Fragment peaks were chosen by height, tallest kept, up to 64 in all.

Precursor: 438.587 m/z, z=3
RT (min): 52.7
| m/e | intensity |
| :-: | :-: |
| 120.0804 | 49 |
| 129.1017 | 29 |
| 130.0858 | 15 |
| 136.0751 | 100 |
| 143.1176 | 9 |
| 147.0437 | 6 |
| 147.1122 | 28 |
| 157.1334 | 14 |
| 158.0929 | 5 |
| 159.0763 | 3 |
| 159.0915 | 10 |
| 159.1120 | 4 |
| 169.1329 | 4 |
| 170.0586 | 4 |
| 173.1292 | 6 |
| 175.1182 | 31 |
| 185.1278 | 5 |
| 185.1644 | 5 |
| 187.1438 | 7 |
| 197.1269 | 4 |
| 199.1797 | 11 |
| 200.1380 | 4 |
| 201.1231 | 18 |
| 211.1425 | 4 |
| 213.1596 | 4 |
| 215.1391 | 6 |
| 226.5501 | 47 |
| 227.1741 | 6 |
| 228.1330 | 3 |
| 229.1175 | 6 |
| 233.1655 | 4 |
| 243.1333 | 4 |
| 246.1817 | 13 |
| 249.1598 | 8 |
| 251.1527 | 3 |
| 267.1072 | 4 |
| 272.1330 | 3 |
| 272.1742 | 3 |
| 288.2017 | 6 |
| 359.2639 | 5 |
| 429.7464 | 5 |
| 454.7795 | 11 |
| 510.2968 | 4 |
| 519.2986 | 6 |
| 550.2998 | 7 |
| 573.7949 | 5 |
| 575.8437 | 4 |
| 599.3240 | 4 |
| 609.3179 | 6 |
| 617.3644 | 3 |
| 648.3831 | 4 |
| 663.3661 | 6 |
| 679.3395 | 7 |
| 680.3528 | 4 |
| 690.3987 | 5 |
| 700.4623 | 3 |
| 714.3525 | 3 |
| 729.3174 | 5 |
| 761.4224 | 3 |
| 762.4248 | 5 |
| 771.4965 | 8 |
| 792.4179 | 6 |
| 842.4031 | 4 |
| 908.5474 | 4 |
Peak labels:
- y1, 147.1122
- y2, 246.1817
- y3, 359.2639
- y6, 700.4623
- y7, 771.4965
- y8, 908.5474
- y8(2+), 454.7795
- y9(2+), 519.2986
- y10(2+), 575.8437
- b4(2+), 272.1330
- b6, 729.3174
- b7, 842.4031
- y1-H2O, 129.1017
- y1-NH3, 130.0858
- y9-H2O(2+), 510.2968
- a2, 249.1598
- imm(Y), 136.0751
What it could be:
1) YIEHADLLIVK 0.99
Mods: none
Elemental formula: C62H100N14O17
Bonds covered: 10 of 10
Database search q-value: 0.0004
Measured neutral mass: 1312.739 Da
Order not shown by the fragments: none

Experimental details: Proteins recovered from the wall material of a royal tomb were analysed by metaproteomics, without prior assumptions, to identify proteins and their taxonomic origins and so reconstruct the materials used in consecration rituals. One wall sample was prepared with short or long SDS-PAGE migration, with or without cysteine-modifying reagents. Sample conditions: material: tomb wall material. Proteolysis was carried out with trypsin. The mass spectrometer was Orbitrap Exploris 480.